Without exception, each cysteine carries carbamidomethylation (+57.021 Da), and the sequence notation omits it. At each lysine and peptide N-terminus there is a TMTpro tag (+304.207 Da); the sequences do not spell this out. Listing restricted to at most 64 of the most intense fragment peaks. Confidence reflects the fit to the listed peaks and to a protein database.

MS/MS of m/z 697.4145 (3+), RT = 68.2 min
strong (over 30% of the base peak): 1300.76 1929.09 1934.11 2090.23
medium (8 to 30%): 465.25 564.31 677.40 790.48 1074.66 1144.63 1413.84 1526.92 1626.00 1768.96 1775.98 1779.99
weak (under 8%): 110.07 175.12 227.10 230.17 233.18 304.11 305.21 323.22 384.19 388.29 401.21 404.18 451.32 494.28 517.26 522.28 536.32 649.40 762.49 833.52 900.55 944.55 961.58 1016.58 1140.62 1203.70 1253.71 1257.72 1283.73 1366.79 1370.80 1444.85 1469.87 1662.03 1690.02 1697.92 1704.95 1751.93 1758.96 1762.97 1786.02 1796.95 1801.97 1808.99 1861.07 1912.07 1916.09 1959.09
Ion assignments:
175.12,y1
227.10,internal PE
305.21,whole tag
384.19,y3-NH3
401.21,y3
465.25,b1
536.32,a2
564.31,b2
649.40,a3
677.40,b3
762.49,a4
790.48,b4
833.52,y4
900.55,internal PEIQK
944.55,y5-NH3
961.58,y5
1016.58,b6
1074.66,y6
1203.70,y7
1257.72,b8
1283.73,y8-NH3
1300.76,y8
1413.84,y9
1526.92,y10
1626.00,y11
1662.03,a9
1690.02,b9
2090.23,parent
Proposed sequence: CVILPEIQKPER, 99%
Calculated mass: 2089.2215 Da | Share of listed intensity explained: 59% | Bonds covered: 10 of 11 | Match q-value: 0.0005 | Taxon: Rattus norvegicus | Measured neutral mass: 2089.222 Da | Termini: one end was not made by the enzyme | Stretches of unproven order: P10-E11

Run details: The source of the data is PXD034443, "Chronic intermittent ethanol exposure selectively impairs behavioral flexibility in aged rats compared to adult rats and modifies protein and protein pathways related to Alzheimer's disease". Sample species: Rattus norvegicus. Experimental condition: material: hippocampus; time: young adult (8 weeks old at start); tmt mix: ethanol gavage and water gavage rats; fraction: 10. Digest: trypsin. The instrument in this experiment was Q Exactive HF.